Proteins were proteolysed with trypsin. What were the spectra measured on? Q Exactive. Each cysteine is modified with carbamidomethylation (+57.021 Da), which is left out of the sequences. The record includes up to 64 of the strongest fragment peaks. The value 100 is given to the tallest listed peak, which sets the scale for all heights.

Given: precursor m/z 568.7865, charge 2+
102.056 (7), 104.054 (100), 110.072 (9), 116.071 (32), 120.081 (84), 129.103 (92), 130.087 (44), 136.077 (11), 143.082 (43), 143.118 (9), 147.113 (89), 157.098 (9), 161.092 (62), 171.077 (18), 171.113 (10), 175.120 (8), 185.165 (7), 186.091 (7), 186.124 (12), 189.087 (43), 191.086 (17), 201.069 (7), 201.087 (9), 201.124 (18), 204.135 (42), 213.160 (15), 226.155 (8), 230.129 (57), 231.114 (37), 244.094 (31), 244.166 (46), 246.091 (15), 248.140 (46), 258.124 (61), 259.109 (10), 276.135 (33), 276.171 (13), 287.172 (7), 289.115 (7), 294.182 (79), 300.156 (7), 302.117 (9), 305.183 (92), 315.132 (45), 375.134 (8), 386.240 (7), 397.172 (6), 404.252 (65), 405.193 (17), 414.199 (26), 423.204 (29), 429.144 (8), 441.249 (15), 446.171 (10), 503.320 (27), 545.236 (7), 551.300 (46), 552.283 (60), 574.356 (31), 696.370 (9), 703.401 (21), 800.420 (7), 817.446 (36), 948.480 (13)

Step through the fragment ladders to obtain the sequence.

The neutral mass of the precursor (m/z 568.7865, 2+) is 1135.558 Da.

Here is the y series, read from the C-terminus and starting from water plus a proton (19.018):
y1 147.113: +128.095 = K
y2 204.135: +57.022 = G
y3 305.183: +101.048 = T
y4 404.252: +99.069 = V
y5 503.320: +99.068 = V
y6 574.356: +71.036 = A
y7 703.401: +129.045 = E
y8 817.446: +114.045 = N
y9 948.480: +131.034 = M
Subtract the last y ion from the whole peptide (MH+): 188.09 = a gap that fits S + T (order open)

Combined: (188.09 Da)MNEAVVTGK. These steps give only the mass of each gap.

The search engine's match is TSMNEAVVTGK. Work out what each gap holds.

The gap of 188.09 is TS, calculated 188.080.
The peptide's calculated mass is 1135.554 Da.

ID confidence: very high
Matched peaks:
m/z 102.06: E immonium
m/z 104.05: M immonium
m/z 129.10: y1-H2O
m/z 130.09: y1-NH3
m/z 147.11: y1
m/z 161.09: a2
m/z 171.08: b2-H2O
m/z 186.12: y2-H2O
m/z 189.09: b2
m/z 204.14: y2
m/z 287.17: y3-H2O
m/z 300.16: int(EAV)
m/z 302.12: b3-H2O
m/z 305.18: y3
m/z 315.13: int(NEA)
m/z 375.13: int(MNE)
m/z 386.24: y4-H2O
m/z 404.25: y4
m/z 414.20: int(NEAV)
m/z 446.17: int(MNEA)
m/z 503.32: y5
m/z 574.36: y6
m/z 703.40: y7
m/z 800.42: y8-NH3
m/z 817.45: y8
m/z 948.48: y9